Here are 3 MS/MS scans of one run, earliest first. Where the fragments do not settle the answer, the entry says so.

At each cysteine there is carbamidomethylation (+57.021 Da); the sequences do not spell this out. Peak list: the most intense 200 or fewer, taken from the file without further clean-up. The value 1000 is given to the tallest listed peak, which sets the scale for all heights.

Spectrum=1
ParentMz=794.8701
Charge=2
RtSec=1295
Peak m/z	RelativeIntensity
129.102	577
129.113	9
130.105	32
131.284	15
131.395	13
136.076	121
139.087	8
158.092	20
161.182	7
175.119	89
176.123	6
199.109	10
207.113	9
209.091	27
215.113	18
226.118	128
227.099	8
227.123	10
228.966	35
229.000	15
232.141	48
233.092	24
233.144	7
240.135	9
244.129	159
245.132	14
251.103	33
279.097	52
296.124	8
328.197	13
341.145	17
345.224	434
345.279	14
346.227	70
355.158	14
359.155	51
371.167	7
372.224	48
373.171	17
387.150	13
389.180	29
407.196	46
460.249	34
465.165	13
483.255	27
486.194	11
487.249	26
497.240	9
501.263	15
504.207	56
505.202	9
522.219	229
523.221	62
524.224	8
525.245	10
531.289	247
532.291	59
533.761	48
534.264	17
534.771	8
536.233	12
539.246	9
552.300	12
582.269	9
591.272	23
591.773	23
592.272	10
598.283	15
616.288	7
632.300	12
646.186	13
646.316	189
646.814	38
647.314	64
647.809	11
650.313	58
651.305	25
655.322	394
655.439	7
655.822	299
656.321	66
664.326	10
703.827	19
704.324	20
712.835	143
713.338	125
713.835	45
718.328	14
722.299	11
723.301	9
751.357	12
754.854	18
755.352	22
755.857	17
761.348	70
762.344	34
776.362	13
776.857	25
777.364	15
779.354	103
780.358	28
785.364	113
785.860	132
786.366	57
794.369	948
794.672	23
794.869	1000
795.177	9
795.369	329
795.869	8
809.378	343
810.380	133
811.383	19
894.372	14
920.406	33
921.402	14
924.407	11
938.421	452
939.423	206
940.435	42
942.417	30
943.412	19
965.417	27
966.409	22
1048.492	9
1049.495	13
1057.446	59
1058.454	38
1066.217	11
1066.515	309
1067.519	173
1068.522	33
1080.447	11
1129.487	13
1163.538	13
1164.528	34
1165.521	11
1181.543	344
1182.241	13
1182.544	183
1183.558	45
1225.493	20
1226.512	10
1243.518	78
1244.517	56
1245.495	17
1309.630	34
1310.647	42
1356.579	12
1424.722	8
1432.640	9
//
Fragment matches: 175.119 [y1] | 232.141 [y2] | 345.224 [y3] | 460.249 [y4] | 531.289 [y5] | 646.316 [y6] | 809.378 [y7] | 938.421 [y8] | 1066.515 [y9] | 533.761 [y9++] | 1181.543 [y10] | 591.272 [y10++] | 1309.630 [y11] | 655.322 [y11++] | 712.835 [y12++] | 279.097 [b2] | 407.196 [b3] | 522.219 [b4] | 650.313 [b5] | 779.354 [b6] | 942.417 [b7] | 1057.446 [b8] | 1243.518 [b10] | 158.092 [y1-NH3] | 215.113 [y2-NH3] | 328.197 [y3-NH3] | 920.406 [y8-H2O] | 1049.495 [y9-NH3] | 525.245 [y9-NH3++] | 1163.538 [y10-H2O] | 582.269 [y10-H2O++] | 703.827 [y12-H2O++] | 704.324 [y12-NH3++] | 389.180 [b3-H2O] | 504.207 [b4-H2O] | 632.300 [b5-H2O] | 761.348 [b6-H2O] | 924.407 [b7-H2O] | 1225.493 [b10-H2O] | 251.103 [a2] | 751.357 [a6] | 785.364 [precursor-H2O++] | 785.860 [precursor-NH3++] | 794.369 [precursor++] | 244.129 [int. DK] | 355.158 [int. DKE-H2O] | 359.155 [int. DKD] | 372.224 [int. KDK] | 373.171 [int. DKE] | 487.249 [int. DKDK] | 501.263 [int. KDKE] | 536.233 [int. DKEY] | 129.113 [Imm-R] | 136.076 [Imm-Y] | 176.123 [y1 isotope] | 233.144 [y2 isotope] | 245.132 [int. DK isotope] | 346.227 [y3 isotope] | 523.221 [b4 isotope] | 524.224 [b4 2nd isotope] | 532.291 [y5 isotope] | 534.264 [y9++ isotope] | 534.771 [y9++ 2nd isotope] | 591.773 [y10++ isotope] | 592.272 [y10++ 2nd isotope] | 647.314 [y6 isotope] | 655.822 [y11++ isotope] | 656.321 [y11++ 2nd isotope] | 713.338 [y12++ isotope] | 713.835 [y12++ 2nd isotope] | 780.358 [b6 isotope] | 786.366 [precursor-NH3++ isotope] | 794.869 [precursor++ isotope] | 795.369 [precursor++ 2nd isotope] | 795.869 [precursor++ 3rd isotope] | 810.380 [y7 isotope] | 811.383 [y7 2nd isotope] | 921.402 [y8-H2O isotope] | 939.423 [y8 isotope] | 940.435 [y8 2nd isotope] | 1058.454 [b8 isotope] | 1067.519 [y9 isotope] | 1068.522 [y9 2nd isotope] | 1182.544 [y10 isotope] | 1183.558 [y10 2nd isotope] | 1244.517 [b10 isotope]
Top hit: YDKDKEYDADLGR as its M+1 isotope (high)
Share of listed intensity explained: 84%
Bond coverage: 12 of 12

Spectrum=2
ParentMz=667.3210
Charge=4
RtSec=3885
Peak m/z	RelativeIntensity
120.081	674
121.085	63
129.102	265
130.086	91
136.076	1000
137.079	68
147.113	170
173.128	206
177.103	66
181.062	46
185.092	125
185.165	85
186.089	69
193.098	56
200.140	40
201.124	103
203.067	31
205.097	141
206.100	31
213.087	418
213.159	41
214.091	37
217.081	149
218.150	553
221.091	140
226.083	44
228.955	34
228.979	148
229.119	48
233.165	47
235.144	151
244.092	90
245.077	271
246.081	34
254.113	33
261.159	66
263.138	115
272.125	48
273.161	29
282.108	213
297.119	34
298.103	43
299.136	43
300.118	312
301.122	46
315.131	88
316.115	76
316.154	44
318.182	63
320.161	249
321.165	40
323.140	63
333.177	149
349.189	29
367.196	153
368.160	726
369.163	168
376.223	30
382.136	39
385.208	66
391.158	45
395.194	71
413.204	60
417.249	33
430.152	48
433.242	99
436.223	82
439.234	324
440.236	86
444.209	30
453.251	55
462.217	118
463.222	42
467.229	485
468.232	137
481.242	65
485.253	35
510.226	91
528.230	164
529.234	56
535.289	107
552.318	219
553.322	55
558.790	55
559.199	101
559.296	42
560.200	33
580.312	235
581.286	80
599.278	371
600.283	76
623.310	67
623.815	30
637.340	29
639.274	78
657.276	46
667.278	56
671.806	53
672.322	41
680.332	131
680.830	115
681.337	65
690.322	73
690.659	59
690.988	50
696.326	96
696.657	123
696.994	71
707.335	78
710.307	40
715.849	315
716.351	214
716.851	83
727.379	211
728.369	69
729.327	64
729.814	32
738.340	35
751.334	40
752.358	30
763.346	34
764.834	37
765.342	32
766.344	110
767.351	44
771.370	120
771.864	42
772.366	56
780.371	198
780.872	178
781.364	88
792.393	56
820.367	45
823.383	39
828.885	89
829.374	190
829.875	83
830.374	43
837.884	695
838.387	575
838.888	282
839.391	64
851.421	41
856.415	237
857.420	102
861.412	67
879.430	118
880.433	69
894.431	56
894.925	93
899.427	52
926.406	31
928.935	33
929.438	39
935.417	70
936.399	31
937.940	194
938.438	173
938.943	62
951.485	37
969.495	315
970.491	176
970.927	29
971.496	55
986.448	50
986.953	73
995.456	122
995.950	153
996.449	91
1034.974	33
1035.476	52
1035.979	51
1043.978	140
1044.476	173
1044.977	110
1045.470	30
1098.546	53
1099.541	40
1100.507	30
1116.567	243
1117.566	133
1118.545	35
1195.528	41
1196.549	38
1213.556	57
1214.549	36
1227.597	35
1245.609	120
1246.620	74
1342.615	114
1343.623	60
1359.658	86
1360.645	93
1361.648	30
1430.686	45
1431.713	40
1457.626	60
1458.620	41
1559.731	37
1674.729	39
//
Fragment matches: no ion series assigned
Top hit: none found

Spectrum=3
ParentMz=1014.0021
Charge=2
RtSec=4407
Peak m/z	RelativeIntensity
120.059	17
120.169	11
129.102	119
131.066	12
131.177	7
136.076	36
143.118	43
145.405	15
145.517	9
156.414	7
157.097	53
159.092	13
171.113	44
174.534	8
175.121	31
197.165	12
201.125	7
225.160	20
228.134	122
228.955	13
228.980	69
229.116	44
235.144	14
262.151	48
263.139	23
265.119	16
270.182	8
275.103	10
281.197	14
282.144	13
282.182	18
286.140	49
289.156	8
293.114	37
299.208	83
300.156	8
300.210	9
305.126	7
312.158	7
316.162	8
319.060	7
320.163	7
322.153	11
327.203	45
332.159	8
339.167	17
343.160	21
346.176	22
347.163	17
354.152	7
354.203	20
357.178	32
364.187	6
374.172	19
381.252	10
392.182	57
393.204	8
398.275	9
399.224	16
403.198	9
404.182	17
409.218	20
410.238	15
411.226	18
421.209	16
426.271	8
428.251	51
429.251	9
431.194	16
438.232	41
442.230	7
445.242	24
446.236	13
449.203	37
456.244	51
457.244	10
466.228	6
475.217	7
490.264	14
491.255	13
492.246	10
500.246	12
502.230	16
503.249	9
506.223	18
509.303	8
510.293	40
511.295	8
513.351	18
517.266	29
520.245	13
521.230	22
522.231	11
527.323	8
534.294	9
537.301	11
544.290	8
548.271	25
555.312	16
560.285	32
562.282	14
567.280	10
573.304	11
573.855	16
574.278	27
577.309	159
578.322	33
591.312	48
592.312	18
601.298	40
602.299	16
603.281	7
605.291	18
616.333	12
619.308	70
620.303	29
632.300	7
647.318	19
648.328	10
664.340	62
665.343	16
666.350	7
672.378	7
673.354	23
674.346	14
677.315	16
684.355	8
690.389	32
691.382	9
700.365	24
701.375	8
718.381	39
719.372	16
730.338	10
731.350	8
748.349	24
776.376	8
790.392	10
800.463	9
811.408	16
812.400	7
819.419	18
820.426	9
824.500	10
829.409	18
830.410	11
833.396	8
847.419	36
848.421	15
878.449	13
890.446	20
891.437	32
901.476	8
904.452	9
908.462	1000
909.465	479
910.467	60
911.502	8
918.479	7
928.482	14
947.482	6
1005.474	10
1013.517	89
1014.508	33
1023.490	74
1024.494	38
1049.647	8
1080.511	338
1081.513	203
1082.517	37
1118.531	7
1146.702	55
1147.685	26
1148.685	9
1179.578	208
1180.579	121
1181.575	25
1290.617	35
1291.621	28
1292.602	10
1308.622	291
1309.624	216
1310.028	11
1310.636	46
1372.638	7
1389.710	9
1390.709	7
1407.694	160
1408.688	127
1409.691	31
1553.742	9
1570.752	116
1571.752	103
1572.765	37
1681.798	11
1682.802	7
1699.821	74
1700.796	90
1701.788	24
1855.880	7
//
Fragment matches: 577.309 [y5] | 664.340 [y6] | 811.408 [y7] | 908.462 [y8] | 1023.490 [y9] | 1080.511 [y10] | 1179.578 [y11] | 1308.622 [y12] | 1407.694 [y13] | 1570.752 [y14] | 1699.821 [y15] | 1855.880 [y17] | 171.113 [b2] | 228.134 [b3] | 327.203 [b4] | 456.244 [b5] | 619.308 [b6] | 718.381 [b7] | 847.419 [b8] | 1118.531 [b11] | 129.102 [y1-H2O] | 201.125 [y2-NH3] | 560.285 [y5-NH3] | 647.318 [y6-NH3] | 890.446 [y8-H2O] | 891.437 [y8-NH3] | 1005.474 [y9-H2O] | 503.249 [y9-H2O++] | 1290.617 [y12-H2O] | 1553.742 [y14-NH3] | 1681.798 [y15-H2O] | 438.232 [b5-H2O] | 601.298 [b6-H2O] | 700.365 [b7-H2O] | 829.409 [b8-H2O] | 928.482 [b9-H2O] | 143.118 [a2] | 299.208 [a4] | 428.251 [a5] | 690.389 [a7] | 157.097 [int. GV] | 235.144 [int. YV-CO] | 263.139 [int. YV] | 265.119 [int. EY-CO] | 270.182 [int. LGV] | 275.103 [int. EY-H2O] | 286.140 [int. GVE] | 293.114 [int. EY] | 374.172 [int. VEY-H2O] | 392.182 [int. VEY] | 399.224 [int. LGVE] | 431.194 [int. PDFA] | 491.255 [int. VEYV] | 521.230 [int. EYVE] | 136.076 [Imm-Y] | 300.210 [a4 isotope] | 429.251 [a5 isotope] | 457.244 [b5 isotope] | 522.231 [int. EYVE isotope] | 602.299 [b6-H2O isotope] | 648.328 [y6-NH3 isotope] | 665.343 [y6 isotope] | 666.350 [y6 2nd isotope] | 830.410 [b8-H2O isotope] | 848.421 [b8 isotope] | 909.465 [y8 isotope] | 910.467 [y8 2nd isotope] | 1024.494 [y9 isotope] | 1081.513 [y10 isotope] | 1082.517 [y10 2nd isotope] | 1180.579 [y11 isotope] | 1181.575 [y11 2nd isotope] | 1291.621 [y12-H2O isotope] | 1309.624 [y12 isotope] | 1310.636 [y12 2nd isotope] | 1408.688 [y13 isotope] | 1409.691 [y13 2nd isotope] | 1571.752 [y14 isotope] | 1572.765 [y14 2nd isotope] | 1682.802 [y15-H2O isotope]
Top hit: GLGVEYVEVGDPFSPDFAK as its M+1 isotope (fairly high)
Share of listed intensity explained: 74%
Bond coverage: 13 of 18

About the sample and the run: Sample details: organism: Metallosphaera javensis; material: whole cells; treatment: none (host monoculture). The proteins underwent trypsin digestion. Fragment spectra were generated by HCD and measured on Orbitrap Exploris 480.